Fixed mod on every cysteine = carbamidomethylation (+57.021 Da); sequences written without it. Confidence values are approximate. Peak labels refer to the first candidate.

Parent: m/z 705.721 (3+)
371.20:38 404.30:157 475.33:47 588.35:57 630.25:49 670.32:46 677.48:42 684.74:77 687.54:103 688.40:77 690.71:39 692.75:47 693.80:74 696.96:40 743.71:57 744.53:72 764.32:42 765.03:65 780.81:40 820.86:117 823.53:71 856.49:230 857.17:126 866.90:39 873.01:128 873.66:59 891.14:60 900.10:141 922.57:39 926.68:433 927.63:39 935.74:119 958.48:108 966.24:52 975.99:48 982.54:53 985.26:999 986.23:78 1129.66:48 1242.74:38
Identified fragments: b19^2 = 985.26 | b18-H2O^2 = 926.68 | b16^2 or y8-NH3 = 856.49 | y4 = 404.30 | b17^2 = 900.10 | y16^2 = 873.01 | b18^2 = 935.74 | b15^2 = 820.86 | y18^2 = 958.48 | y7 = 744.53 | y15^2 = 823.53 | y8 = 873.66 | y14^2 = 743.71 | y6 = 588.35 | b10 = 982.54 | b6 = 630.25 | b11 = 1129.66 | y5 = 475.33 | b14^2 = 764.32 | b13-H2O^2 = 677.48 | y17^2 = 922.57 | b12 = 1242.74 | b4 = 371.20
Assignment: AEAVVCAPALFLEK(fo)LASAVK - 0.90
Mods: formylation on K14
Chemical formula: C96H159N23O28S
Intensity explained: 75%
Bond coverage: 15 of 19
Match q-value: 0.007
Organism: Bacillus subtilis

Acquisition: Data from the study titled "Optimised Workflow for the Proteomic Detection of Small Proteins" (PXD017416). organism=Bacillus subtilis subsp. subtilis str. 168. Experimental condition: strain: 168 trp+; material: cells (intracellular proteins); extract: Lys-C digest; method: LTQ Orbitrap Elite, CID. Note that fragmentation was by CID. Low-resolution MS/MS; allow 0.5 m/z on fragment masses.